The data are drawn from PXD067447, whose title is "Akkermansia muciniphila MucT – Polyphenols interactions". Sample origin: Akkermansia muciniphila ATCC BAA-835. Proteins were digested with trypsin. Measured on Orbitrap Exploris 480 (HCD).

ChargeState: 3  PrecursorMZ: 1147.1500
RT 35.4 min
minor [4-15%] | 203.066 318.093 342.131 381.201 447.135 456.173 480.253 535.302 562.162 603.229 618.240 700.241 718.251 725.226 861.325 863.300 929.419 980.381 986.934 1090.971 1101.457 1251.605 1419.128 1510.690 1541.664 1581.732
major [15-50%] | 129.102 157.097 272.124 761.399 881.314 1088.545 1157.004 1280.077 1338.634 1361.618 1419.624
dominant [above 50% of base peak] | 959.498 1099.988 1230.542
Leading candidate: GVDSDEDYVFNPEDFEAGDSYEPTPEMKTR
Estimated confidence: 99%
Close rivals: none
Calculated monoisotopic mass: 3438.4358 Da
Precursor error: -2.2 ppm
Matched intensity: 93%
Bond coverage: 18 of 29
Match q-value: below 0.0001
Species: Akkermansia muciniphila
Order taken from the database: G1-V2, S4-E6, P12-E13, F15-E16, G18-D19, P23-T24, P25-E26, M27-R30
Matched peaks:
m/z 129.102: a2
m/z 157.097: b2
m/z 203.066: int(DS)
m/z 272.124: b3
m/z 318.093: int(DSD)
m/z 342.131: int(PED)
m/z 381.201: y6++
m/z 447.135: int(DSDE)
m/z 456.173: b5-H2O
m/z 480.253: y8++
m/z 535.302: y4
m/z 603.229: b6
m/z 618.240: int(PEDFE)
m/z 700.241: b7-H2O
m/z 718.251: b7
m/z 761.399: y6
m/z 863.300: b8-H2O
m/z 881.314: b8
m/z 929.419: y16++
m/z 959.498: y8
m/z 980.381: b9
m/z 986.934: y17++
m/z 1088.545: y9
m/z 1090.971: y19-H2O++
m/z 1099.988: y19++
m/z 1157.004: y20++
m/z 1230.542: y21++
m/z 1251.605: y10
m/z 1280.077: y22++
m/z 1338.634: y11
m/z 1361.618: y23++
m/z 1419.128: y24++
m/z 1419.624: y24++ M+1
m/z 1510.690: y13
m/z 1581.732: y14